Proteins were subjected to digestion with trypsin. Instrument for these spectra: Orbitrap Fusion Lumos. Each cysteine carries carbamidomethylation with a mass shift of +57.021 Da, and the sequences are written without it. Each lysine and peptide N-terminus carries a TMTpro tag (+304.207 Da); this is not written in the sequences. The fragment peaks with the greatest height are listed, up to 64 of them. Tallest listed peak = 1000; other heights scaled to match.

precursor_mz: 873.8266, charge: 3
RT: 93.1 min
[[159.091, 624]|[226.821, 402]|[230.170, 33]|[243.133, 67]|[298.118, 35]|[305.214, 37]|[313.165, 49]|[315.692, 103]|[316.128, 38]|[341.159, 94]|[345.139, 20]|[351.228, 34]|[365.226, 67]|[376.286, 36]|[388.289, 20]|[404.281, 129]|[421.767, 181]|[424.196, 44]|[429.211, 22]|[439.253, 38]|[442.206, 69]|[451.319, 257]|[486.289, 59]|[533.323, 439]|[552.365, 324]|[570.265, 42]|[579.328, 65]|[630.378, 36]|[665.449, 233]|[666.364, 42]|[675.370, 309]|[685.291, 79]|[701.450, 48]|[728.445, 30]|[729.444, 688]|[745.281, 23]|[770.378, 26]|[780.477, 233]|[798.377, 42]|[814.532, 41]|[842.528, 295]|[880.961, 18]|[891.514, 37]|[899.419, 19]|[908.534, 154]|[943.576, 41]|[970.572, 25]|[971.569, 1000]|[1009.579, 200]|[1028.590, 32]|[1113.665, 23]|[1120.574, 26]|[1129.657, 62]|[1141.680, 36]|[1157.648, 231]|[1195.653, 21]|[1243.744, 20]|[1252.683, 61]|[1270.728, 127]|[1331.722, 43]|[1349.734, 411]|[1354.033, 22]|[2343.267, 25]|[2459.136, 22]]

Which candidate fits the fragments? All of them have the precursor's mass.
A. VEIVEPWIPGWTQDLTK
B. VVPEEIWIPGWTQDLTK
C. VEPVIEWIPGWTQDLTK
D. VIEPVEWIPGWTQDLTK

The answer is C.

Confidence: 0.99
Peak identities:
m/z 451.319: y1
m/z 552.365: y2
m/z 665.449: y3
m/z 780.477: y4
m/z 908.534: y5
m/z 1009.579: y6
m/z 1195.653: y7
m/z 1252.683: y8
m/z 1349.734: y9
m/z 675.370: y9++
m/z 404.281: b1
m/z 533.323: b2
m/z 630.378: b3
m/z 729.444: b4
m/z 842.528: b5
m/z 971.569: b6
m/z 1157.648: b7
m/z 1270.728: b8
m/z 891.514: y5-NH3
m/z 1331.722: y9-H2O
m/z 666.364: y9-H2O++
m/z 880.961: y12-NH3++
m/z 376.286: a1
m/z 701.450: a4
m/z 814.532: a5
m/z 943.576: a6
m/z 1129.657: a7
m/z 243.133: int IE
m/z 298.118: int EW-H2O
m/z 316.128: int EW
m/z 341.159: int PGW
m/z 345.139: int TQD
m/z 429.211: int IEW
m/z 439.253: int EPVI
m/z 442.206: int PGWT
m/z 570.265: int PGWTQ
m/z 685.291: int PGWTQD
m/z 159.091: immonium W
m/z 305.214: intact tag